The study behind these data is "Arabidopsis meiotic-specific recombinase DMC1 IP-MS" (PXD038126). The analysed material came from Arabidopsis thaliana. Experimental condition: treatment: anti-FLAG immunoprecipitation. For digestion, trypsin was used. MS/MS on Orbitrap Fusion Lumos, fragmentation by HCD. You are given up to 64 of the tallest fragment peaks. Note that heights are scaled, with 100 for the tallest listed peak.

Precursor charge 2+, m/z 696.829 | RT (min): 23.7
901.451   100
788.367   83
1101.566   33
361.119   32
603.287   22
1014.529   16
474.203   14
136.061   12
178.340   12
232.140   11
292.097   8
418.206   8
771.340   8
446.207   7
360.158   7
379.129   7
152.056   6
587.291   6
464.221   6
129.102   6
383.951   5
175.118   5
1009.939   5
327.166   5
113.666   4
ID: SGM[Oxidation]SILGQGQGEGR
Match probability: 99%
Other contenders: -
PTMs: oxidation on M3
Formula: C54H93N19O22S
Theoretical neutral mass: 1391.6463 Da
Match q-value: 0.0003
Peak assignments:
175.118 y1+
232.140 y2+
292.097 b3+
361.119 b4-H2O+
379.129 b4+
418.206 y4+
474.203 b5-H2O+
587.291 b6-H2O+
603.287 y6+
771.340 y8-NH3+
788.367 y8+
901.451 y9+
1014.529 y10+
1101.566 y11+